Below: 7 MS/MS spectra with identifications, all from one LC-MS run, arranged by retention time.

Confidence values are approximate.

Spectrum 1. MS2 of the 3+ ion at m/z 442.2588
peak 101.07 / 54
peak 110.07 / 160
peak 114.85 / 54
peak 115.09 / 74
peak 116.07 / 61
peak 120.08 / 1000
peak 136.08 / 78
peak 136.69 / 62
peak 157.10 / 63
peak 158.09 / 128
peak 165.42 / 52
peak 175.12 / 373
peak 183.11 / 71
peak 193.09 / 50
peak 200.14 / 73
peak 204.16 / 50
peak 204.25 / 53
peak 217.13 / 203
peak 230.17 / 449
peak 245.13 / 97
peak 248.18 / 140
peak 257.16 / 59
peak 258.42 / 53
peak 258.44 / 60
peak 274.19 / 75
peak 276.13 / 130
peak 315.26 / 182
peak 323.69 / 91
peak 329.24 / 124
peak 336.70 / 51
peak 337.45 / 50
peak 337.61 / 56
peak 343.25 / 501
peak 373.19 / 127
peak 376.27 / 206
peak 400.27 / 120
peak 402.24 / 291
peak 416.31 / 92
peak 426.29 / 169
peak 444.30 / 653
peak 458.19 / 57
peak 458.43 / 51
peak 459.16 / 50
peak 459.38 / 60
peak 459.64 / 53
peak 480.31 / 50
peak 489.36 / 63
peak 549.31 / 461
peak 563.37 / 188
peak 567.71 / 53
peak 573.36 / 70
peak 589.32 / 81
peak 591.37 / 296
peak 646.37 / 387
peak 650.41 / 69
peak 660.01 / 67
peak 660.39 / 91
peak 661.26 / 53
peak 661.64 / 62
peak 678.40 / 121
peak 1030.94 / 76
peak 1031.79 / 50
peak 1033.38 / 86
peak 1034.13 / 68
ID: [TMT6plex]-LTFSPFQVR picked at isotope +1, probability 99%
Monoisotopic mass: 1322.7550 Da
Protein match: Alpha-mannosidase 2C1 (Man2c1, Q91W89)
Location: 1020-1028
Marked peaks: {"101.07": "Imm-Q", "120.08": "Imm-F", "158.09": "y1-NH3", "175.12": "y1", "217.13": "internal PF-CO", "230.17": "cleaved tag", "245.13": "internal PF", "257.16": "y2-NH3", "274.19": "y2", "276.13": "internal FQ", "315.26": "a1", "323.69": "y5 2+", "343.25": "b1", "373.19": "internal PFQ", "402.24": "y3", "416.31": "a2", "426.29": "b2-H2O", "444.30": "b2", "549.31": "y4", "563.37": "a3", "573.36": "b3-H2O", "591.37": "b3", "646.37": "y5", "650.41": "a4", "660.39": "b4-H2O", "678.40": "b4"}

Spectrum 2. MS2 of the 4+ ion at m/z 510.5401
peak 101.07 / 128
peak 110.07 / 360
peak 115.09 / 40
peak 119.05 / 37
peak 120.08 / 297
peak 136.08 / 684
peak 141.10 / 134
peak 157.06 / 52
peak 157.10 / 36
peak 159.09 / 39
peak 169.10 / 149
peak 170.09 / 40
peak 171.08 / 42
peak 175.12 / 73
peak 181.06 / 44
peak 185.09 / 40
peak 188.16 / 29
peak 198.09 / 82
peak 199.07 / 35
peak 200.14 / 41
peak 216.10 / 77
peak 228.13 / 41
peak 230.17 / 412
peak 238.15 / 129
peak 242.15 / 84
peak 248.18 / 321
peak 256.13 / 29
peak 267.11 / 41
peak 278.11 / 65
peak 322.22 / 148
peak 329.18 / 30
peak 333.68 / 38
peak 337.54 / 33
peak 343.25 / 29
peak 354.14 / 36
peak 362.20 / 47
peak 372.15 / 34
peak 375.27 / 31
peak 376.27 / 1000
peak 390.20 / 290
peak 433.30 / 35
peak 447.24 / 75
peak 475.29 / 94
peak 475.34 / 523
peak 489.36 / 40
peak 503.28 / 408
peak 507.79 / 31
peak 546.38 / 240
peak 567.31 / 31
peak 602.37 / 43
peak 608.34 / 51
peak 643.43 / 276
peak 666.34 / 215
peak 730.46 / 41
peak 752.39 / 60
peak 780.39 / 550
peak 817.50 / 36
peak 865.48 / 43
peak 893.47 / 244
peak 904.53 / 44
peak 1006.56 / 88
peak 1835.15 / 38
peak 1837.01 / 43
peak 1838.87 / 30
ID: [TMT6plex]-C[Carbamidomethyl]IYNLLQSSSPAVK[TMT6plex] picked at isotope +1, probability 99%
Monoisotopic mass: 2037.1334 Da
Protein match: Coatomer subunit beta (Copb1, Q9JIF7)
Location: 248-261
Marked peaks: {"101.07": "Imm-Q", "136.08": "Imm-Y", "141.10": "internal PA-CO", "157.10": "internal SP-CO", "169.10": "internal PA", "185.09": "internal SP", "198.09": "internal QS-H2O", "200.14": "internal NL-CO", "216.10": "internal QS", "228.13": "internal NL", "230.17": "cleaved tag", "242.15": "internal LQ", "256.13": "internal SPA", "278.11": "internal YN", "322.22": "y4 2+", "329.18": "internal LQS", "362.20": "a1", "376.27": "y1", "390.20": "b1", "475.29": "a2", "475.34": "y2", "503.28": "b2", "507.79": "y8-H2O 2+", "546.38": "y3", "643.43": "y4", "666.34": "b3", "730.46": "y5", "752.39": "a4", "780.39": "b4", "817.50": "y6", "865.48": "a5", "893.47": "b5", "904.53": "y7", "1006.56": "b6"}

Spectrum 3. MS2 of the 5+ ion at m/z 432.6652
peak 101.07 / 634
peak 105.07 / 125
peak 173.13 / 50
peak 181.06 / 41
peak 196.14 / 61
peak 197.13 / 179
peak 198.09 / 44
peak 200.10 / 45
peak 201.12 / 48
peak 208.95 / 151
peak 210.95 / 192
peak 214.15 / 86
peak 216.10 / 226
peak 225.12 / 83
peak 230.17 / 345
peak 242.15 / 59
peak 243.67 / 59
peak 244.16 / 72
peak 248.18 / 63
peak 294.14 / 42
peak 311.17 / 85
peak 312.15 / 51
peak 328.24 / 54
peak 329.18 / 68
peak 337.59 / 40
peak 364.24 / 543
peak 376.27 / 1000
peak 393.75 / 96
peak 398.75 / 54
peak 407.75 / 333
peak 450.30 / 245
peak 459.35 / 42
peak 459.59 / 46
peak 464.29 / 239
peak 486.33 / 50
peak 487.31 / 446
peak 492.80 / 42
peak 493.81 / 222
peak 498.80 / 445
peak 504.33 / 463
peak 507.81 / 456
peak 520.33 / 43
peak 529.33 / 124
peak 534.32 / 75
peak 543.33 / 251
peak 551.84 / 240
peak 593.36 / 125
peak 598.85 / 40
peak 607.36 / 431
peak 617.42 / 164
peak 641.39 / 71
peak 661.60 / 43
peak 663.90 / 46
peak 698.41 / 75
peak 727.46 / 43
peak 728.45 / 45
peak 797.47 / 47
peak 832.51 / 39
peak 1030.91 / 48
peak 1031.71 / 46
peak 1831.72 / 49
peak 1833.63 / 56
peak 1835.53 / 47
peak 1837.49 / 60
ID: [TMT6plex]-IRIDSLSAQLSQLQK[TMT6plex] picked at isotope +1, probability 99%
Monoisotopic mass: 2157.2887 Da
Protein match: Prelamin-A/C (Lmna, P48678)
Location: 297-311
Marked peaks: {"101.07": "Imm-Q", "173.13": "internal SL-CO", "198.09": "internal SQ-H2O", "200.10": "internal AQ", "201.12": "internal SL", "214.15": "internal QL-CO", "216.10": "internal SQ", "230.17": "cleaved tag", "242.15": "internal QL", "244.16": "y2-NH3 2+", "311.17": "internal QLS-H2O", "329.18": "internal QLS", "364.24": "b4 2+", "376.27": "y1", "398.75": "b5-H2O 2+", "407.75": "b5 2+", "464.29": "b6 2+", "486.33": "y2-H2O", "487.31": "y2-NH3", "498.80": "b7-H2O 2+", "504.33": "y2", "507.81": "b7 2+", "534.32": "b8-H2O 2+", "543.33": "b8 2+", "598.85": "b9-NH3 2+", "607.36": "b9 2+", "617.42": "y3", "663.90": "b10 2+", "698.41": "b11-H2O 2+", "727.46": "b4", "728.45": "y4-NH3", "797.47": "b5-NH3", "832.51": "y5"}

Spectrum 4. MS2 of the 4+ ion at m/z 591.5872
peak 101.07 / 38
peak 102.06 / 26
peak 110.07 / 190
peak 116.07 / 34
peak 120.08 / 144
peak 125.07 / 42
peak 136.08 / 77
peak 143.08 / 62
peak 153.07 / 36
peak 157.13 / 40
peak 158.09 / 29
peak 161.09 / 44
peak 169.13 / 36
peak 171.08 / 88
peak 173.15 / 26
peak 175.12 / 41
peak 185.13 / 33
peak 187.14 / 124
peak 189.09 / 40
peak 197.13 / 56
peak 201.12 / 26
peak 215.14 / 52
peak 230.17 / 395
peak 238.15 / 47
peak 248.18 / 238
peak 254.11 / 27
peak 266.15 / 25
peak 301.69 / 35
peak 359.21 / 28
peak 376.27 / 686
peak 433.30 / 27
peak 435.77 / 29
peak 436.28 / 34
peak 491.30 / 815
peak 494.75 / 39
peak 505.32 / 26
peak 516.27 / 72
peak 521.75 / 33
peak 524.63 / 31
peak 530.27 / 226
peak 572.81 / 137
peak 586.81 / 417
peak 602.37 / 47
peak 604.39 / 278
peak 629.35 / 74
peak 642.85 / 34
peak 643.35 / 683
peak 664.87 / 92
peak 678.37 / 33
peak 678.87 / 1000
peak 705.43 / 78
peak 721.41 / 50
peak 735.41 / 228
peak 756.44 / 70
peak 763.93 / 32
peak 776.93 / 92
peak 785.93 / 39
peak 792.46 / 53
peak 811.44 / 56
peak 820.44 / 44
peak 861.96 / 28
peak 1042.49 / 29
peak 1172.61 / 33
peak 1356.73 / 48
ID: [TMT6plex]-ESEREQAILALTSTLDK[TMT6plex] picked at isotope +1, probability 99%
Monoisotopic mass: 2361.3157 Da
Protein match: Protein OS-9 (Os9, Q8K2C7)
Location: 488-504
Marked peaks: {"101.07": "Imm-Q", "102.06": "Imm-E", "157.13": "internal AI-CO", "161.09": "internal TS-CO", "171.08": "internal TS-H2O", "185.13": "internal AI", "187.14": "internal LT-CO", "189.09": "internal TS", "197.13": "internal LT-H2O", "215.14": "internal LT", "230.17": "cleaved tag", "359.21": "b1", "376.27": "y1", "491.30": "y2", "494.75": "b6 2+", "521.75": "b7-NH3 2+", "530.27": "b7 2+", "586.81": "b8 2+", "604.39": "y3", "643.35": "b9 2+", "678.87": "b10 2+", "705.43": "y4", "735.41": "b11 2+", "776.93": "b12-H2O 2+", "785.93": "b12 2+", "792.46": "y5", "820.44": "b13-H2O 2+", "1042.49": "b7-NH3", "1172.61": "b8", "1356.73": "b10"}

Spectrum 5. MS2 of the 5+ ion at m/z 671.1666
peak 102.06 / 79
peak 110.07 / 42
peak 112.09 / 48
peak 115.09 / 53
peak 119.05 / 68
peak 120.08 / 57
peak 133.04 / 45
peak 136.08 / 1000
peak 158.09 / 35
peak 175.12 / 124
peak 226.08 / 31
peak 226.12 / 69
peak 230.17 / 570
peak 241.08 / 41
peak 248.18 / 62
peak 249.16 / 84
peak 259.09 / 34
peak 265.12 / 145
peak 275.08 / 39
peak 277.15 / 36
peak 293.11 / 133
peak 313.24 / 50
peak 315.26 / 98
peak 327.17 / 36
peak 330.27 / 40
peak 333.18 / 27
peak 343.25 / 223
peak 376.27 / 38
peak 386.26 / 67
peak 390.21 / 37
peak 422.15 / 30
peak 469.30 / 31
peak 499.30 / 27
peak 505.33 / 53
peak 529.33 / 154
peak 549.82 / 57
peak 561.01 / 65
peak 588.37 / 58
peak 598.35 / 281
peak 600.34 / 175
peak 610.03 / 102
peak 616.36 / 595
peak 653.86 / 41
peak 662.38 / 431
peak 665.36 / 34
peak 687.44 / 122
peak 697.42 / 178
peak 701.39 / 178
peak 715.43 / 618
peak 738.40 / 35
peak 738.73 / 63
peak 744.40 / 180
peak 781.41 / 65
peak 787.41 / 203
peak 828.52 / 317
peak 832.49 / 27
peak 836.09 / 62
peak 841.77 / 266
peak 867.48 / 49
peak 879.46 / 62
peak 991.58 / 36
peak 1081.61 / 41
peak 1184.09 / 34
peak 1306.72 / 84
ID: [TMT6plex]-IWSVIYEENC[Carbamidomethyl]FK[TMT6plex]PQTIQRPLASGR picked at isotope +1, probability 95%
Monoisotopic mass: 3349.8011 Da
Protein match: ERO1-like protein alpha (Ero1a, Q8R180)
Location: 198-221
Marked peaks: {"102.06": "Imm-E", "112.09": "Imm-R-NH3", "120.08": "Imm-F", "133.04": "Imm-C(cam)", "136.08": "Imm-Y", "158.09": "y1-NH3", "175.12": "y1", "226.12": "internal PQ", "230.17": "cleaved tag", "241.08": "internal EE-H2O", "249.16": "internal IY-CO", "259.09": "internal EE", "265.12": "internal YE-CO", "275.08": "internal NC[Carbamidomethyl]", "277.15": "internal IY", "293.11": "internal YE", "315.26": "a1", "327.17": "internal PQT", "343.25": "b1", "390.21": "y4", "422.15": "internal YEE", "499.30": "y9 2+", "505.33": "internal FK[TMT6plex]", "529.33": "b2", "549.82": "y10 2+", "561.01": "y13 3+", "588.37": "a3", "598.35": "b3-H2O", "600.34": "y6", "610.03": "y14 3+", "616.36": "b3", "653.86": "y12-NH3 2+", "662.38": "y12 2+", "665.36": "internal C[Carbamidomethyl]FK[TMT6plex]", "687.44": "a4", "697.42": "b4-H2O", "701.39": "y16 3+", "715.43": "b4", "744.40": "y17 3+", "787.41": "y18 3+", "828.52": "b5", "832.49": "y13-NH3 2+", "841.77": "y19 3+", "867.48": "y8-NH3", "879.46": "y20 3+", "991.58": "b6", "1081.61": "y10-NH3", "1306.72": "y12-NH3"}

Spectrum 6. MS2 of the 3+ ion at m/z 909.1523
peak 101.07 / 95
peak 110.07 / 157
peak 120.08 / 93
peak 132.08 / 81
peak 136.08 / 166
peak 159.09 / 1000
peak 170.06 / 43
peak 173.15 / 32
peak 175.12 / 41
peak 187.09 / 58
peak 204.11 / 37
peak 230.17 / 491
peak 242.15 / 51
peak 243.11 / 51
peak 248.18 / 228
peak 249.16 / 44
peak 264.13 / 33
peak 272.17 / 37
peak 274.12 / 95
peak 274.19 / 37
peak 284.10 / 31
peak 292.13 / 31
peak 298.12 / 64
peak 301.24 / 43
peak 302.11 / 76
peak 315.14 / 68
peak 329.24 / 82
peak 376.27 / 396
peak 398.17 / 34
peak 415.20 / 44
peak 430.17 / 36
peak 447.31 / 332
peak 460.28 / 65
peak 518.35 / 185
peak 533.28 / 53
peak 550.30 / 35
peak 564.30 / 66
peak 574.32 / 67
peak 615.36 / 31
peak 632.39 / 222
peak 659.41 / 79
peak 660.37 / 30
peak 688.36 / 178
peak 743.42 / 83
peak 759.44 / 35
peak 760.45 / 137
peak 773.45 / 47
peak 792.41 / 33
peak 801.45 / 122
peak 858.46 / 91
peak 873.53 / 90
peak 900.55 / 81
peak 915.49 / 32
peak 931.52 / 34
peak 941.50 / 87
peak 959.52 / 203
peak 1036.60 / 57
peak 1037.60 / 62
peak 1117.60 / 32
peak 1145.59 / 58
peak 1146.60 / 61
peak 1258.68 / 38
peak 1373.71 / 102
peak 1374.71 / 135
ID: [TMT6plex]-VMNNLGTWIDWQYLQNAAK[TMT6plex] picked at isotope +2, probability 99%
Monoisotopic mass: 2722.4307 Da
Protein match: E3 ubiquitin-protein ligase ARIH2 (Arih2, Q9Z1K6)
Location: 396-414
Marked peaks: {"101.07": "Imm-Q", "136.08": "Imm-Y", "159.09": "Imm-W", "230.17": "cleaved tag", "242.15": "internal LQ", "243.11": "internal QN", "264.13": "internal QY-CO", "274.12": "internal DW-CO", "292.13": "internal QY", "301.24": "a1", "302.11": "internal DW", "315.14": "internal WQ", "329.24": "b1", "376.27": "y1", "415.20": "internal WID", "430.17": "internal DWQ", "447.31": "y2", "460.28": "b2", "518.35": "y3", "574.32": "b3", "615.36": "y4-NH3", "632.39": "y4", "660.37": "a4", "688.36": "b4", "743.42": "y5-NH3", "760.45": "y5", "773.45": "a5", "801.45": "b5", "873.53": "y6", "931.52": "a7", "941.50": "b7-H2O", "959.52": "b7", "1036.60": "y7", "1037.60": "y7 isotope", "1117.60": "a8", "1145.59": "b8", "1146.60": "b8 isotope", "1258.68": "b9", "1373.71": "b10", "1374.71": "b10 isotope"}

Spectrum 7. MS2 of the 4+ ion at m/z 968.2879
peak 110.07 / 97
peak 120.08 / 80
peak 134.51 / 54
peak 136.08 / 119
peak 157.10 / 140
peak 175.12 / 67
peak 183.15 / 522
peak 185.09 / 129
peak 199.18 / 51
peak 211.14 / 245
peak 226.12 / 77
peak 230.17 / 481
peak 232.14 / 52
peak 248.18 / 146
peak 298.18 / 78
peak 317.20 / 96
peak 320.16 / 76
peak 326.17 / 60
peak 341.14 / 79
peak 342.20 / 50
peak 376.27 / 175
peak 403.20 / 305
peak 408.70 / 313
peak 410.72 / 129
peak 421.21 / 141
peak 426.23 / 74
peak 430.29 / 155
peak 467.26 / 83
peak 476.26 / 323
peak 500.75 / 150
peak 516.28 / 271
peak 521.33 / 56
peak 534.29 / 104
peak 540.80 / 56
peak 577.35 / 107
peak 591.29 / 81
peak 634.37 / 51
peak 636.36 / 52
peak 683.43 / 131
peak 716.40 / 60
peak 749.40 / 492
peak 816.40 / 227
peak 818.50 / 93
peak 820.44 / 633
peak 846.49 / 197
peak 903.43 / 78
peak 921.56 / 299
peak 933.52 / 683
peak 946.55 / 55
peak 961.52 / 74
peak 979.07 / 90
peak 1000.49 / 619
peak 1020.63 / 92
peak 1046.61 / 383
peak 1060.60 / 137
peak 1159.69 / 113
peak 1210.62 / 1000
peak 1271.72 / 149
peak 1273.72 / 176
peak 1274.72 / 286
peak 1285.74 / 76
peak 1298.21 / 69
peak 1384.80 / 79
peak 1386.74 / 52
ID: [TMT6plex]-SIFGDALLIDPLDK[TMT6plex]YPLSAGIPLPSPQDLMGR picked at isotope +2, probability 99%
Monoisotopic mass: 3867.1262 Da
Protein match: 1-phosphatidylinositol 4,5-bisphosphate phosphodiesterase beta-3 (Plcb3, P51432)
Location: 431-462
Marked peaks: {"120.08": "Imm-F", "136.08": "Imm-Y", "157.10": "internal PS-CO", "175.12": "y1", "183.15": "internal PL-CO", "185.09": "internal PS", "211.14": "internal PL", "226.12": "internal PQ", "230.17": "cleaved tag", "232.14": "y2", "298.18": "internal PLS", "317.20": "b1", "326.17": "internal IDP", "341.14": "internal PQD", "342.20": "internal LID", "408.70": "y7 2+", "426.23": "internal PLSAG", "430.29": "b2", "476.26": "y4", "500.75": "y9 2+", "521.33": "internal K[TMT6plex]Y", "577.35": "b3", "591.29": "y5", "634.37": "b4", "636.36": "internal DK[TMT6plex]Y", "683.43": "internal PLDK[TMT6plex]", "749.40": "b5", "816.40": "y7", "820.44": "b6", "846.49": "internal PLDK[TMT6plex]Y", "903.43": "y8", "933.52": "b7", "979.07": "b14 2+", "1000.49": "y9", "1046.61": "b8", "1060.60": "b15 2+", "1159.69": "b9", "1210.62": "y11", "1274.72": "b10"}

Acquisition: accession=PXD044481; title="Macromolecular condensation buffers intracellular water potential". The sample was obtained from Mus musculus. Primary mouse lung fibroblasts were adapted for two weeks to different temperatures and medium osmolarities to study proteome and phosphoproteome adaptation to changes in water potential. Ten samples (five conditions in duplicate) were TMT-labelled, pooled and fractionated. Sample conditions: material: primary lung fibroblasts; tmt channels: control, hypoosmotic, hyperosmotic, low temperature, high temperature (duplicates) mixed in one run. The peptides result from digestion with trypsin. The spectra come from Q Exactive, and fragmentation was by HCD.